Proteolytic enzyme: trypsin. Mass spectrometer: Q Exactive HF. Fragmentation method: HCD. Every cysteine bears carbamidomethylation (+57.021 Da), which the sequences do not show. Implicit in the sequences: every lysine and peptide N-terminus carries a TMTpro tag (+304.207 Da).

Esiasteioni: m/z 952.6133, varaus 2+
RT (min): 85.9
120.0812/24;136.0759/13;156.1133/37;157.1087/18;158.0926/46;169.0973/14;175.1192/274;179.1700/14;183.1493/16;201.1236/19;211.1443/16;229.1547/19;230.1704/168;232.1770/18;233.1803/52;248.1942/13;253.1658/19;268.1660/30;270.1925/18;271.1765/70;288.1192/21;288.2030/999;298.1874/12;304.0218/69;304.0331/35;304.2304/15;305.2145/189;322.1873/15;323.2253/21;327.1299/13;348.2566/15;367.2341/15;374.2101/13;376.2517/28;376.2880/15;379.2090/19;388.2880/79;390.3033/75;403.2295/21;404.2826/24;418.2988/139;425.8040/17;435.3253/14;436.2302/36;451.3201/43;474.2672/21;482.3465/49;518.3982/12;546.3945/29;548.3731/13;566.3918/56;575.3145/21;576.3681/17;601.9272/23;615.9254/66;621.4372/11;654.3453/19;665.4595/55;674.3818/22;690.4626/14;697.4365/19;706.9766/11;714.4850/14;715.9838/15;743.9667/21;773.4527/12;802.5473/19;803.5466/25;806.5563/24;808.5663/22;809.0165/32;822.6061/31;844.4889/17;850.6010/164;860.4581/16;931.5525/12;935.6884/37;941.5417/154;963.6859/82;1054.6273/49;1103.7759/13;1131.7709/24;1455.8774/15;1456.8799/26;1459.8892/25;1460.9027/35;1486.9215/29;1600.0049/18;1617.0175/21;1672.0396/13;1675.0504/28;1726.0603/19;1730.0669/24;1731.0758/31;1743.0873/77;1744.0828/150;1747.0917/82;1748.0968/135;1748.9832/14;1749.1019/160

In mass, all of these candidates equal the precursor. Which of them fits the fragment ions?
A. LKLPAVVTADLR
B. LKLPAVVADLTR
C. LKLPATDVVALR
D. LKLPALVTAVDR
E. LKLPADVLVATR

Result: A, LKLPAVVTADLR.

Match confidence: 99%
Identified fragments:
y1-H2O 157.1087
y1-NH3 158.0926
internal-PA 169.0973
y1 175.1192
internal-LP-CO 183.1493
internal-VT 201.1236
internal-LP 211.1443
internal-PAV 268.1660
y2-H2O 270.1925
y2-NH3 271.1765
internal-TAD 288.1192
y2 288.2030
intact tag 305.2145
internal-PAVV 367.2341
a1 390.3033
y3 403.2295
b1 418.2988
y4 474.2672
internal-KL-CO 518.3982
internal-KL 546.3945
y5 575.3145
b6²⁺ 615.9254
b7²⁺ 665.4595
y6 674.3818
b8-H2O²⁺ 706.9766
internal-KLPA 714.4850
b8²⁺ 715.9838
y11²⁺ 743.9667
y7 773.4527
b10²⁺ 809.0165
a2 822.6061
y8 844.4889
b2 850.6010
a3 935.6884
y9 941.5417
b3 963.6859
y10 1054.6273
a5 1103.7759
b5 1131.7709
y11 1486.9215
b10-NH3 1600.0049
b10 1617.0175